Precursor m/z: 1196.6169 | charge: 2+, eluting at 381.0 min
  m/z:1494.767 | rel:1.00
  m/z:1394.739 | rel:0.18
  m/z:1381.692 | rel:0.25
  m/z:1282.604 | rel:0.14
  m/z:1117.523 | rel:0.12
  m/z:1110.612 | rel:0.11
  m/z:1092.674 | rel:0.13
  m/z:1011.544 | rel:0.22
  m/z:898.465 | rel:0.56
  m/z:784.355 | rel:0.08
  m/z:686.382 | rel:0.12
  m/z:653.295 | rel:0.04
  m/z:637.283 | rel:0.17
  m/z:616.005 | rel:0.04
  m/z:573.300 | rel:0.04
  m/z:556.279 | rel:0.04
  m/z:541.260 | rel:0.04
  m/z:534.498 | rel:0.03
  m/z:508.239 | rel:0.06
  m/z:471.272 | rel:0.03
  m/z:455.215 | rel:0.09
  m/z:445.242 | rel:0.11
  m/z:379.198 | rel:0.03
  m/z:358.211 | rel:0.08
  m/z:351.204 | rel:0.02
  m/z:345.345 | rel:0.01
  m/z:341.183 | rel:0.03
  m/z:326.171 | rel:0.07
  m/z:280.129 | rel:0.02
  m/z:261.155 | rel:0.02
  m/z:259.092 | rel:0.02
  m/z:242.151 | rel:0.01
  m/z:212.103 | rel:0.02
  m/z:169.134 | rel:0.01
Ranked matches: {"[Gln->pyro-Glu]-QAPVEEFLTHFVLPDLQSPNK": "very high, 99%"}
Chemical formula: C111H166N26O33
Theoretical neutral mass: 2391.2111 Da
Mass error: +3.4 ppm
Intensity explained: 93%
Protein: Importin-beta N-terminal domain-containing protein (BN1205_063990, V4ZJA7)
Protein positions: 501-521
Observed mass: 2391.219 Da
Residues the ladder does not order: Q1-P3, L8-T9, H10-F11, P14-D15, N20-K21
Labelled peaks:
  m/z:1494.767 | rel:1.00 | ion:b13
  m/z:1394.739 | rel:0.18 | ion:y12
  m/z:1381.692 | rel:0.25 | ion:b12
  m/z:1282.604 | rel:0.14 | ion:b11
  m/z:1117.523 | rel:0.12 | ion:b10-H2O
  m/z:1110.612 | rel:0.11 | ion:y10
  m/z:1092.674 | rel:0.13 | ion:?
  m/z:1011.544 | rel:0.22 | ion:y9
  m/z:898.465 | rel:0.56 | ion:y8
  m/z:784.355 | rel:0.08 | ion:b7
  m/z:686.382 | rel:0.12 | ion:y6
  m/z:653.295 | rel:0.04 | ion:?
  m/z:637.283 | rel:0.17 | ion:b6
  m/z:616.005 | rel:0.04 | ion:?
  m/z:573.300 | rel:0.04 | ion:y5
  m/z:556.279 | rel:0.04 | ion:y5-NH3
  m/z:541.260 | rel:0.04 | ion:int. PDLQS
  m/z:534.498 | rel:0.03 | ion:?
  m/z:508.239 | rel:0.06 | ion:b5
  m/z:471.272 | rel:0.03 | ion:?
  m/z:455.215 | rel:0.09 | ion:int. PVEE
  m/z:445.242 | rel:0.11 | ion:y4
  m/z:379.198 | rel:0.03 | ion:b4
  m/z:358.211 | rel:0.08 | ion:y3
  m/z:351.204 | rel:0.02 | ion:a4
  m/z:345.345 | rel:0.01 | ion:?
  m/z:341.183 | rel:0.03 | ion:y3-NH3
  m/z:326.171 | rel:0.07 | ion:int. PVE
  m/z:280.129 | rel:0.02 | ion:b3
  m/z:261.155 | rel:0.02 | ion:y2
  m/z:259.092 | rel:0.02 | ion:int. EE
  m/z:242.151 | rel:0.01 | ion:int. LQ
  m/z:212.103 | rel:0.02 | ion:int. PN
  m/z:169.134 | rel:0.01 | ion:?

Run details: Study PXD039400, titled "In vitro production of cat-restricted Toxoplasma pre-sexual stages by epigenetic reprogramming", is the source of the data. Species in the dataset: Homo sapiens and Toxoplasma gondii RH. Conditions of this sample: strain: RH AP2XII-1 mAID / AP2XI-2 mAID; material: infected human foreskin fibroblast cells; genotype: AP2XII-1 and AP2XI-2 conditional double knockdown (auxin-inducible degron); treatment: indole-3-acetic acid (AP2 depletion); time: 48 h; medium: DMEM with 10% fetal bovine serum. Peptides were produced with trypsin as the protease. The mass spectrometer used for acquisition was Q Exactive HF.